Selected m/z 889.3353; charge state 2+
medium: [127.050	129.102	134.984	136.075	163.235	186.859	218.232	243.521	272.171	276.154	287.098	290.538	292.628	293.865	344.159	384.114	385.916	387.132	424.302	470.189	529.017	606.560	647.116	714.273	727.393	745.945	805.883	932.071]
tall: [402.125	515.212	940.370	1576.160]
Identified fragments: y2 +EK at 276.154 | y5 +C[+57.0215]YD at 714.273 | y7 +PE at 940.370 | b2 +[+57.0215]-DN at 287.098 | b3 +D at 402.125 | b4 +L at 515.212 | y1-18 at 129.102 | b3-18 at 384.114 | int(C[+57.0215]PE) at 387.132 | imm. Y at 136.075
Best candidate: [+57.0215]-DNDLYC[+57.0215]PEC[+57.0215]YDEK 70%
Measured neutral mass: 1776.656 Da

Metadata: In terms of species, the sample is from Schistosoma mansoni. Conditions of this sample: material: esophageal fragment of adult worm; time: adult, 45 days after mouse infection. Proteins were proteolysed with trypsin. Mass spectrometer used: Q Exactive HF.